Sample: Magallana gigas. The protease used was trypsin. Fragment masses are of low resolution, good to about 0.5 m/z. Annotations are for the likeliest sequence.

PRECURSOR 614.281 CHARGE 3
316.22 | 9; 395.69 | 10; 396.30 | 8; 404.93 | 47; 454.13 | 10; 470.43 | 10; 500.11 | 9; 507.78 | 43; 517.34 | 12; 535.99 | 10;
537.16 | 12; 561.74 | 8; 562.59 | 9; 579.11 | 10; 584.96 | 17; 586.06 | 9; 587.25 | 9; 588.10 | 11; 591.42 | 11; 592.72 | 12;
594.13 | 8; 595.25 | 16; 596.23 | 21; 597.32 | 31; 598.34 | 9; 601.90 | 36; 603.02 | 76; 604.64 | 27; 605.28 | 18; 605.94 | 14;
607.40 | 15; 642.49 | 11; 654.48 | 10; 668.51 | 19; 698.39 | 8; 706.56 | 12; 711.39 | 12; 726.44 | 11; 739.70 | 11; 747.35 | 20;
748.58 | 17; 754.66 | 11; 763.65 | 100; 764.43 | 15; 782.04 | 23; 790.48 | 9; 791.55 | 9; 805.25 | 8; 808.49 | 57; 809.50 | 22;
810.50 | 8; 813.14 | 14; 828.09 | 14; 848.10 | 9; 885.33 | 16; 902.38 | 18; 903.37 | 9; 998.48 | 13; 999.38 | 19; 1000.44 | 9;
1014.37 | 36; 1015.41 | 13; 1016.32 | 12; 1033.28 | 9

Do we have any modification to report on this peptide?
No, there is none to report.

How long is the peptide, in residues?
16 amino acid residues.

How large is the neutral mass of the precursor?
Mass (neutral) 1839.821 Da, computed as (m/z − 1.00728) × 3.

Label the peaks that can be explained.
mz,ion
763.65,y14^2
808.49,y8
404.93,y8^2
809.50,y8 M+1
902.38,b7
584.96,y11^2
885.33,b7-NH3
828.09,y15^2
706.56,y13^2
517.34,b8^2
711.39,y7
642.49,y12^2
454.13,y4
470.43,y9^2
654.48,y6
848.10,b15^2
903.37,b7 M+1
316.22,b2
1033.28,b8
594.13,b10^2

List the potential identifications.
WENQDDNMPGTVVAHK
Confidence: very strong, 99%
Other contenders: n/a

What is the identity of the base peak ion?
Identity of m/z 763.65: y14^2 - the last 14 residues (NQDDNMPGTVVAHK), charge 2+.

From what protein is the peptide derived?
E3 ubiquitin-protein ligase MIB2 (CGI_10020677, K1RW92), residues 697 to 712 (other genes whose proteins hold it: 4).